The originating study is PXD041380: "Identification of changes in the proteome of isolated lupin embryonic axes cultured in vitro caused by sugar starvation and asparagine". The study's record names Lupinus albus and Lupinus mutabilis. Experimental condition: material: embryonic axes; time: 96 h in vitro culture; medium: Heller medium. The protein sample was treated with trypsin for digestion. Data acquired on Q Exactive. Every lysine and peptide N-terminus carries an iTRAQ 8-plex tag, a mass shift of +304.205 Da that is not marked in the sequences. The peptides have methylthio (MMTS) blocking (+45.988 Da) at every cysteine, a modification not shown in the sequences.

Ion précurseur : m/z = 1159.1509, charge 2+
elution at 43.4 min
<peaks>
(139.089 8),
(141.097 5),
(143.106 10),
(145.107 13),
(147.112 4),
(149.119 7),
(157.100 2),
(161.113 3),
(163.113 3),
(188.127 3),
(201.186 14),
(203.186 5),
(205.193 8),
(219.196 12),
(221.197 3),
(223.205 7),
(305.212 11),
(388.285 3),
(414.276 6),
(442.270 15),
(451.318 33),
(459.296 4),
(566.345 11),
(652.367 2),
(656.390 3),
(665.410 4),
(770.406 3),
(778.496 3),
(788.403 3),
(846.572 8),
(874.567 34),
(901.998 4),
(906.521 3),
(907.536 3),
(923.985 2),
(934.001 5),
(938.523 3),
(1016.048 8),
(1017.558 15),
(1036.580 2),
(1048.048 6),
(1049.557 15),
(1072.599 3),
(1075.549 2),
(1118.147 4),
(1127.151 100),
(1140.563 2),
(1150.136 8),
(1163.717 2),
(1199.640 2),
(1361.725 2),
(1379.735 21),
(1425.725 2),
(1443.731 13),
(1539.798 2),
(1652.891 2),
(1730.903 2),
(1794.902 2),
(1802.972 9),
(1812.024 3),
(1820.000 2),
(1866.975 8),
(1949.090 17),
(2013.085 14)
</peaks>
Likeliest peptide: HKPM[Oxidation]YEEIAE[Methyl]K (confidence 85%); anything else (confidence 15%)
Elemental formula: C83[13C]21H169N24[15N]3O29S
Mass error: -1.9 ppm
Bonds covered: 8 of 10
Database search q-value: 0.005
Stretches of unproven order: P3-M4, A9-E10
What each peak is: 305.212 (cleaved tag); 414.276 (a1); 442.270 (b1); 451.318 (y1); 665.410 (y3); 770.406 (b7^2+); 778.496 (y4); 846.572 (a2); 874.567 (b2); 906.521 (y10-64^2+); 907.536 (y5); 934.001 (b10^2+); 938.523 (y10^2+); 1036.580 (y6); 1127.151 (parent-64^2+); 1150.136 (parent-18^2+); 1199.640 (y7); 1379.735 (y9-64); 1425.725 (y9-18); 1443.731 (y9); 1539.798 (b7); 1652.891 (b8); 1812.024 (y10-64); 1866.975 (b10)